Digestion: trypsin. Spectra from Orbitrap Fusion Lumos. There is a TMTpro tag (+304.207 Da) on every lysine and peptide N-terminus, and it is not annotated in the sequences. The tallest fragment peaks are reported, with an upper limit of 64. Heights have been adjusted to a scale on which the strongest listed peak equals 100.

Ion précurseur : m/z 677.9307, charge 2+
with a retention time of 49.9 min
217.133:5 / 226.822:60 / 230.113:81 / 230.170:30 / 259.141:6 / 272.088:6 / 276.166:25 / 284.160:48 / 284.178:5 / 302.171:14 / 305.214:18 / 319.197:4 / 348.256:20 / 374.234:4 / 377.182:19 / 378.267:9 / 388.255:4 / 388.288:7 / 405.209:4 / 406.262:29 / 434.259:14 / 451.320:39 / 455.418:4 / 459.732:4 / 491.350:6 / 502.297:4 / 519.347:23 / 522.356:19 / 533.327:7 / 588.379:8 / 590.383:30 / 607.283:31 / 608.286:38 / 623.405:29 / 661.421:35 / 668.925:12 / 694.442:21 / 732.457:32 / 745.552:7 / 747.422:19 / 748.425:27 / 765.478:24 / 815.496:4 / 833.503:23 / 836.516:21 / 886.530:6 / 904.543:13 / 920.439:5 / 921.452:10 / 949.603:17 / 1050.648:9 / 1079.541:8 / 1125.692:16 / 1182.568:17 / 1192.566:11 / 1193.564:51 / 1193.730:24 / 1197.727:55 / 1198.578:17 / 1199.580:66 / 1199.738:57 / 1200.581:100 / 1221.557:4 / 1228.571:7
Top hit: TLAAATAK (prob. 99%)
Modified residues: only the fixed ones
Theoretical neutral mass: 1353.8477 Da
Precursor error: -0.6 ppm
Share of listed intensity explained: 30%
Precursor neutral mass: 1353.847 Da
Residues the ladder does not order: none
Peak labels:
217.133:5 (unassigned) / 226.822:60 (unassigned) / 230.113:81 (unassigned) / 230.170:30 (unassigned) / 259.141:6 (unassigned) / 272.088:6 (unassigned) / 276.166:25 (unassigned) / 284.160:48 (unassigned) / 284.178:5 (unassigned) / 302.171:14 (unassigned) / 305.214:18 (whole tag) / 319.197:4 (unassigned) / 348.256:20 (unassigned) / 374.234:4 (y5-H2O++) / 377.182:19 (unassigned) / 378.267:9 (a1) / 388.255:4 (unassigned) / 388.288:7 (unassigned) / 405.209:4 (unassigned) / 406.262:29 (b1) / 434.259:14 (unassigned) / 451.320:39 (y1) / 455.418:4 (unassigned) / 459.732:4 (unassigned) / 491.350:6 (a2) / 502.297:4 (unassigned) / 519.347:23 (b2) / 522.356:19 (y2) / 533.327:7 (unassigned) / 588.379:8 (unassigned) / 590.383:30 (b3) / 607.283:31 (unassigned) / 608.286:38 (unassigned) / 623.405:29 (y3) / 661.421:35 (b4) / 668.925:12 (parent-H2O++) / 694.442:21 (y4) / 732.457:32 (b5) / 745.552:7 (unassigned) / 747.422:19 (unassigned) / 748.425:27 (unassigned) / 765.478:24 (y5) / 815.496:4 (b6-H2O) / 833.503:23 (b6) / 836.516:21 (y6) / 886.530:6 (b7-H2O) / 904.543:13 (b7) / 920.439:5 (unassigned) / 921.452:10 (unassigned) / 949.603:17 (y7) / 1050.648:9 (unassigned) / 1079.541:8 (unassigned) / 1125.692:16 (unassigned) / 1182.568:17 (unassigned) / 1192.566:11 (unassigned) / 1193.564:51 (unassigned) / 1193.730:24 (unassigned) / 1197.727:55 (unassigned) / 1198.578:17 (unassigned) / 1199.580:66 (unassigned) / 1199.738:57 (unassigned) / 1200.581:100 (unassigned) / 1221.557:4 (unassigned) / 1228.571:7 (unassigned)